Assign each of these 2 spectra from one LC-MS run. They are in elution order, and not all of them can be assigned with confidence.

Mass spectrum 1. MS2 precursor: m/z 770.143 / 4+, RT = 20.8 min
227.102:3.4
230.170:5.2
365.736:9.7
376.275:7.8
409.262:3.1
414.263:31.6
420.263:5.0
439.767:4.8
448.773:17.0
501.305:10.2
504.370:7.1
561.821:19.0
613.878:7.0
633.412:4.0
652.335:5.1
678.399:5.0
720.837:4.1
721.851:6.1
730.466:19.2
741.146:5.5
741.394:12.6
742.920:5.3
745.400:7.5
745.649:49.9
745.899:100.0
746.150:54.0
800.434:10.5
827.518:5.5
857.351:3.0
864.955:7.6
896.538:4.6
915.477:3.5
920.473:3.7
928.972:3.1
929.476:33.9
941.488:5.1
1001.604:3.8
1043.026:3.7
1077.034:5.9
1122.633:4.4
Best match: unidentified

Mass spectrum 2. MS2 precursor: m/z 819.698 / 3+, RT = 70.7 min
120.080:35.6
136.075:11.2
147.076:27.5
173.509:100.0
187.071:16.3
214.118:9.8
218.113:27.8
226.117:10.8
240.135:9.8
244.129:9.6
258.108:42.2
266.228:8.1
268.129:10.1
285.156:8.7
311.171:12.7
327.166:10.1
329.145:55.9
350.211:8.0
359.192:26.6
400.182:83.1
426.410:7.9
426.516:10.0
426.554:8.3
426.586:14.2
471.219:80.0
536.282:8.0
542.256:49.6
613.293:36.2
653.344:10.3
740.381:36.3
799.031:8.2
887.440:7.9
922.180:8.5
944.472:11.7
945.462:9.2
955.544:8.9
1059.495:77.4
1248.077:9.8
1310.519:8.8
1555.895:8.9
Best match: no reliable match

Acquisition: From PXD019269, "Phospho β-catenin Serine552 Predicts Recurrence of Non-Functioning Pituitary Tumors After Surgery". Origin (species): Homo sapiens. The sample: material: pituitary tumour tissue; clinical group: non-functioning pituitary tumour; extract: TiO2 phosphopeptide enrichment; tmt channels: non-invasive/non-recurrent (126), invasive (127, 129), recurrent (130); fraction: bRPLC fraction 11. The peptides result from digestion with trypsin. Fragmentation was carried out by HCD, with LTQ Orbitrap as the instrument.